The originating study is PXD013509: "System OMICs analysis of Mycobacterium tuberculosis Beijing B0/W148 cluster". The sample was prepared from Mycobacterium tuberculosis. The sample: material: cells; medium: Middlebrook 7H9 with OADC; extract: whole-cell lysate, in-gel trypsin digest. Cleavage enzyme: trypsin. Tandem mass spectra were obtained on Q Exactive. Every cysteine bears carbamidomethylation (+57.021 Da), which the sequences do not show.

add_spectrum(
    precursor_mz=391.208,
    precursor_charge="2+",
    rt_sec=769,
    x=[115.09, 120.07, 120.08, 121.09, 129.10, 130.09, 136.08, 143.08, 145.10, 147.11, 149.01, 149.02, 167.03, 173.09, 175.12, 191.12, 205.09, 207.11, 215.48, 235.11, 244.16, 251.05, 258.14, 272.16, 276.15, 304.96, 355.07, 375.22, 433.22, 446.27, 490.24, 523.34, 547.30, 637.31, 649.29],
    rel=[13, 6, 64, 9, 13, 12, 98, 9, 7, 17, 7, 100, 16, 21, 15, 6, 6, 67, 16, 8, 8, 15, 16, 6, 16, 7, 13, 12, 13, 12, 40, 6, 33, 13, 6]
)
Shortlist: {"AYTAVEK": "99%"}
Molecular formula: C35H56N8O12 | Calculated monoisotopic mass: 780.4018 Da | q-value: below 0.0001 | Order taken from the database: A1-Y2
Explained peaks: {"147.11": "y1+ +K", "276.15": "y2+ +E", "375.22": "y3+ +V", "446.27": "y4+ +A", "547.30": "y5+ +T", "235.11": "b2+ +AY", "129.10": "y1-H2O+", "130.09": "y1-NH3+", "258.14": "y2-H2O+", "207.11": "a2+", "145.10": "int(TA-CO)", "173.09": "int(TA)", "136.08": "Y immonium"}